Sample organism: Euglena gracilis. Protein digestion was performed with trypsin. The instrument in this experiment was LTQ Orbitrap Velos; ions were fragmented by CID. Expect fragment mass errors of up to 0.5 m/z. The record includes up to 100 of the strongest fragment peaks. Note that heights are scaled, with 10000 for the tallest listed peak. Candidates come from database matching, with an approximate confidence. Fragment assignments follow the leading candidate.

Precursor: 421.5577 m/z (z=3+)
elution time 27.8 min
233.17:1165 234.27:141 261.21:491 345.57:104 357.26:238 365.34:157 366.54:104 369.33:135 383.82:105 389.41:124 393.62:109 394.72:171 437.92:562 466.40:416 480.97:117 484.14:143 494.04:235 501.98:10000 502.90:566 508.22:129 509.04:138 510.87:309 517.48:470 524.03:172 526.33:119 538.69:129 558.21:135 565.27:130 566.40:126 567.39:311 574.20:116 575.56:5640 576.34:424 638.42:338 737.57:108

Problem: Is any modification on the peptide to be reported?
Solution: None to report.

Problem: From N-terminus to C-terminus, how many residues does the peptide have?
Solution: A total of 11 residues.

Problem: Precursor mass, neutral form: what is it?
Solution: Multiplying (m/z − 1.00728) by 3 gives a neutral mass of 1261.651 Da.

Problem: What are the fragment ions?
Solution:
  501.98 y9++
  575.56 y10++
  233.17 a2+
  437.92 y7++
  261.21 b2+
  466.40 y8++
  638.42 y5+
  567.39 y4+

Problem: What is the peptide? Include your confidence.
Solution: IFAGHVAEYQK
Assignment confidence: firm, 99%

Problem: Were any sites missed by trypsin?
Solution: None.

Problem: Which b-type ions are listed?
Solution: b2.

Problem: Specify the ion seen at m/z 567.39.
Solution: At m/z 567.39 the ion is y4+, which denotes the last 4 residues (EYQK), charge 1+.